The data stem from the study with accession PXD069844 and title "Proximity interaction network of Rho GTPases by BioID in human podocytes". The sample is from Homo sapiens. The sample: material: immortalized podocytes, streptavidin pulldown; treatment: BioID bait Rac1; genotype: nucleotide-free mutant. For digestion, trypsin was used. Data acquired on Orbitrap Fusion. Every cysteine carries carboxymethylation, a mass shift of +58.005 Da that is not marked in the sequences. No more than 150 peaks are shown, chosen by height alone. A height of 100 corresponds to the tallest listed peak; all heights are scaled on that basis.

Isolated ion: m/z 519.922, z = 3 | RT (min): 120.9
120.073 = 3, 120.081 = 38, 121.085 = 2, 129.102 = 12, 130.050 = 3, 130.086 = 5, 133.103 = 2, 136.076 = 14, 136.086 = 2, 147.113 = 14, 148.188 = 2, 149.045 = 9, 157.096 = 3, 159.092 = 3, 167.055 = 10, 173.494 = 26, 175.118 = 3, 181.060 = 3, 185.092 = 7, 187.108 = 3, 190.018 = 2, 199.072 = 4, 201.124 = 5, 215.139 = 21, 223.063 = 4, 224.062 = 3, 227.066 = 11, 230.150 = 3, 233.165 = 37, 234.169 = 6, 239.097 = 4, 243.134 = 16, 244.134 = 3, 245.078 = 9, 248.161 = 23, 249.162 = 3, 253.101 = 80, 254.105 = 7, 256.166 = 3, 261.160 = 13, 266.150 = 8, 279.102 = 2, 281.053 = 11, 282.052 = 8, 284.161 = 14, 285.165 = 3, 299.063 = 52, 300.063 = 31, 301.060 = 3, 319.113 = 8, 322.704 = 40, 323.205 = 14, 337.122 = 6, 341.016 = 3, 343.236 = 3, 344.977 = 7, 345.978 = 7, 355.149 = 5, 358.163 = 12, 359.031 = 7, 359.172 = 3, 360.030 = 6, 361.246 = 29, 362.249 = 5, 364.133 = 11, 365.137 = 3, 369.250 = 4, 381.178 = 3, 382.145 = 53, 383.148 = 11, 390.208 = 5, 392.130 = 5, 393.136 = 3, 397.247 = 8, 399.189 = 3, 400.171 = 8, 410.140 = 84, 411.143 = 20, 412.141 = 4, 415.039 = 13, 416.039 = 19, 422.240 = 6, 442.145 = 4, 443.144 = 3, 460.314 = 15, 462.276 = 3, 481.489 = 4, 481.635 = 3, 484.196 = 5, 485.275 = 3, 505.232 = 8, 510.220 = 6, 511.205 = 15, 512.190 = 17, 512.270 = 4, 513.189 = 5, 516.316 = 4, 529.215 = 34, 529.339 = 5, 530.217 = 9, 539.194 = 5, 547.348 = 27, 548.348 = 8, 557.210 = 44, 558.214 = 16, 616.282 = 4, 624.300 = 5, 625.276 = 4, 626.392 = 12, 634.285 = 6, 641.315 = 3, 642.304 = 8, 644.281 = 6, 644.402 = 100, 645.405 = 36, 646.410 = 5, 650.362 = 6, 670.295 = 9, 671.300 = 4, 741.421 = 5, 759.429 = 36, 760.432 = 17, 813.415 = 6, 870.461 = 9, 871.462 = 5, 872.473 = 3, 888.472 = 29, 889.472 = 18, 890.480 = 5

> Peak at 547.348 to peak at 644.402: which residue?
The gap amounts to 97.054; the matching residue is proline (P) at residue mass 97.053.

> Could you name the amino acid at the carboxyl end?
Lysine (K)

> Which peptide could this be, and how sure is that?
  FETFCLDPSLVTK (95%)
  FETFCLDPSVLTK (5%)
The peaks leave doubt about the order of one residue pair.

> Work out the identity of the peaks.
{"147.113": "y1", "248.161": "y2", "460.314": "y4", "547.348": "y5", "644.402": "y6", "322.704": "y6++", "759.429": "y7", "129.102": "y1-H2O", "130.086": "y1-NH3", "230.150": "y2-H2O", "529.339": "y5-H2O", "626.392": "y6-H2O", "741.421": "y7-H2O", "392.130": "internal-TFC-H2O", "397.247": "internal-PSLV", "410.140": "internal-TFC", "120.081": "imm. F", "121.085": "imm. F isotope", "249.162": "y2 isotope", "323.205": "y6++ isotope", "393.136": "internal-TFC-H2O isotope", "411.143": "internal-TFC isotope", "548.348": "y5 isotope", "645.405": "y6 isotope", "646.410": "y6 2nd isotope", "760.432": "y7 isotope"}

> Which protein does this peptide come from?
Signal recognition particle subunit SRP68 (SRP68, Q9UHB9), residues 558 to 570.

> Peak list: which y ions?
y1, y2, y4, y5, y6 and y7.

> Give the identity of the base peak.
m/z 644.402 is y6: the last 6 residues (PSLVTK), charge 1+.